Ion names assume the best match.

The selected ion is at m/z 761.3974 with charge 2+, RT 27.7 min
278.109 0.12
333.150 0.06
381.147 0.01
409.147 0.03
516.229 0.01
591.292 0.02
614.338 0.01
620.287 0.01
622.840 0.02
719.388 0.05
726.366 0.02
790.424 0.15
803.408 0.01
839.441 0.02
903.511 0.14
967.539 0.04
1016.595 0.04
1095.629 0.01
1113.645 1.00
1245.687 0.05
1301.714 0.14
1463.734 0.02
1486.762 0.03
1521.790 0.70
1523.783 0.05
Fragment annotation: b3 (278.109), b4 (409.147), y11-NH3++ (614.338), y11++ (622.840), y6 (719.388), y7 (790.424), b8 (803.408), y8 (903.511), y9 (1016.595), y10-H2O (1095.629), y10 (1113.645), y12 (1301.714), precursor (1521.790)
Sequences that fit:
#1 GYGMPILASDELKK [99%]
Modifications: none
Error: -7.0 ppm
Cleavages seen: 7 of 13
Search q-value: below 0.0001
Taxon: Periconia digitata
Measured neutral mass: 1520.780 Da
Residues whose order the peaks leave open: G1-Y2, S9-K14

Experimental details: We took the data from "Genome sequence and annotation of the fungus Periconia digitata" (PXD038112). Material from Periconia digitata was analysed. The sample: strain: Y3 (CNCM I-4278); material: mycelium. Proteins were proteolysed with trypsin. Source instrument: timsTOF Pro.